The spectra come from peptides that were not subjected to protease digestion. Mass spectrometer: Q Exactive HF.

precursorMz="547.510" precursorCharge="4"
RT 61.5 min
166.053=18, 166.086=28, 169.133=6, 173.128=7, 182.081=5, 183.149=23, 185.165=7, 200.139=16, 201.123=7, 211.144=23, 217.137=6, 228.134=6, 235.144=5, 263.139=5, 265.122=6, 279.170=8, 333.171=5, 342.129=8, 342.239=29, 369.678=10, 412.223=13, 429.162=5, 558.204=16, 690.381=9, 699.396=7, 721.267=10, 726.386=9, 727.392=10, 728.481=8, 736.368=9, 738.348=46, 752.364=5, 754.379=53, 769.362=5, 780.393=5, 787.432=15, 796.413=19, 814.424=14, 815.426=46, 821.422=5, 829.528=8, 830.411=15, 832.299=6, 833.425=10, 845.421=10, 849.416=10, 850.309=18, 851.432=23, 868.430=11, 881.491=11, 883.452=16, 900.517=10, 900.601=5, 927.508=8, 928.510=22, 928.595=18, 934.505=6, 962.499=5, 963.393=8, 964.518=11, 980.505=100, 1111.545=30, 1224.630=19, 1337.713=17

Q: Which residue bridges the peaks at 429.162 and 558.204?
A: Between the peaks lies a gap of 129.042, matching glutamate (E), for which the residue mass is 129.043.

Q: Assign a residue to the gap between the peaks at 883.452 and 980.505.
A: The interval measures 97.053 and matches proline (P), residue mass 97.053.

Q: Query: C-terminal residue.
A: Phenylalanine, F.

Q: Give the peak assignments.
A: 980.505 = y8, 1111.545 = y9, 166.086 = y1, 1224.630 = y10, 850.309 = b7, 1337.713 = y11, 883.452 = y7, 558.204 = b5, 721.267 = b6, 963.393 = b8, 342.129 = PED internal, 832.299 = b7-H2O, 962.499 = y8-H2O, 429.162 = b4

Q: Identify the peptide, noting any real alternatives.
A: SPEDEYELLMPHRISSHF, 0.99

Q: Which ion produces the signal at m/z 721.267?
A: Peak m/z 721.267 -> b6: the first 6 residues (SPEDEY), charge 1+.